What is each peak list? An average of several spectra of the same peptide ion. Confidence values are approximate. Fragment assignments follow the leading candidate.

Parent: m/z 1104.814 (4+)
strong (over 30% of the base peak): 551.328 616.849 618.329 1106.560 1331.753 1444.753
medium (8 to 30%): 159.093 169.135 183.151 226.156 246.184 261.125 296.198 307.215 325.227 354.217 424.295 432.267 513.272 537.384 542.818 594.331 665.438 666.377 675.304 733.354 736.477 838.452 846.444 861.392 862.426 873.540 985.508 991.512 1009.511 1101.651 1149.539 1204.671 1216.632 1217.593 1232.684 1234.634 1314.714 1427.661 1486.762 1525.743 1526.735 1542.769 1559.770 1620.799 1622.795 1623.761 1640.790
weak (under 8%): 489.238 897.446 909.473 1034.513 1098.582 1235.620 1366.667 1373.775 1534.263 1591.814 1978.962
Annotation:
mz,ion
1106.56,y9
1444.75,y12
1331.75,b12
551.33,b10^2
618.33,y5
616.85,b11^2
733.35,y6
1217.59,y10-NH3
1232.68,b11
1542.77,y13-NH3
1234.63,y10
159.09,W immonium
666.38,b12^2
736.48,b7
1101.65,b10
424.30,b4
325.23,b3
1559.77,y13
307.22,b3-H2O
296.20,internal PVV
432.27,y3
542.82,b10-NH3^2
537.38,b5
991.51,b26^3
1486.76,b26^2
226.16,b2
1009.51,y8
675.30,internal PYIDGE
354.22,internal PQK
246.18,y2
873.54,b8
846.44,y7
665.44,b6
1216.63,y10-H2O
261.13,internal PY
1235.62,y10+i
1366.67,y23^2
489.24,internal PYID
1534.26,y26-H2O^2
1591.81,b28^2
Hits:
#1 KPVVLQAHLDMVPQKNN(deam)DTVHDFTKDPIQPYIDGEWVK (prob. 0.50)
#2 KPVVLQAHLDMVPQKN(deam)NDTVHDFTKDPIQPYIDGEWVK (prob. 0.50)
Protein match: Cytosol non-specific dipeptidase (pepD, P15288)
Protein positions: 69-106
Protein's organism: Escherichia coli

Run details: In terms of species, the sample is from Escherichia coli. Fragmentation: HCD.